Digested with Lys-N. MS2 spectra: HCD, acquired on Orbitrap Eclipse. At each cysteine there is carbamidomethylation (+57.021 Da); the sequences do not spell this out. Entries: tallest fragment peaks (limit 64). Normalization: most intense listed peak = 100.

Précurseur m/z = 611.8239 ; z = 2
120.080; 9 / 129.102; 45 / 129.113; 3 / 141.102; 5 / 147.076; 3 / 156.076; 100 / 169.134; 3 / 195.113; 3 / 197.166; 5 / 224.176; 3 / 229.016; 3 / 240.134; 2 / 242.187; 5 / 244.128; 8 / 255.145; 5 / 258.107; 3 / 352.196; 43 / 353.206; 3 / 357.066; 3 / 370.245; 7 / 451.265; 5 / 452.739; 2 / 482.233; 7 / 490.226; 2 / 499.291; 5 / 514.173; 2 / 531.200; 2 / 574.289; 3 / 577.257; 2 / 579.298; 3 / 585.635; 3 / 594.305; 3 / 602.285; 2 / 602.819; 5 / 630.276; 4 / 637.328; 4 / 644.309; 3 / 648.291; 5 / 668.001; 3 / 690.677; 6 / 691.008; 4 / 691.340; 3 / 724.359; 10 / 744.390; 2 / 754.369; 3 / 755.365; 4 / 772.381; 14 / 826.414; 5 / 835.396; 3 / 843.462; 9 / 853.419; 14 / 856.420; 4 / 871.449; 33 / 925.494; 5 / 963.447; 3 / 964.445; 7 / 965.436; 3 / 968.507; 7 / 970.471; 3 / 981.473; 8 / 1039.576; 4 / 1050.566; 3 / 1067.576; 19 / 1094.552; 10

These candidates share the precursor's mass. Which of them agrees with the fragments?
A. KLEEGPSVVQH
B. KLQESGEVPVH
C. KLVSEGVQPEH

Selected: B, KLQESGEVPVH. Matched b and y ion counts: 5 for A, 16 for B and 5 for C.

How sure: very strong, 99%
Ions assigned: 156.076 y1 | 255.145 y2 | 352.196 y3 | 451.265 y4 | 637.328 y6 | 724.359 y7 | 853.419 y8 | 981.473 y9 | 1094.552 y10 | 242.187 b2 | 370.245 b3 | 499.291 b4 | 772.381 b7 | 871.449 b8 | 968.507 b9 | 1067.576 b10 | 835.396 y8-18 | 963.447 y9-18 | 964.445 y9-17 | 482.233 y9-18(2+) | 224.176 b2-18 | 754.369 b7-18 | 755.365 b7-17 | 1050.566 b10-17 | 744.390 a7 | 843.462 a8 | 1039.576 a10 | 602.819 prec-18(2+) | 258.107 internal-QE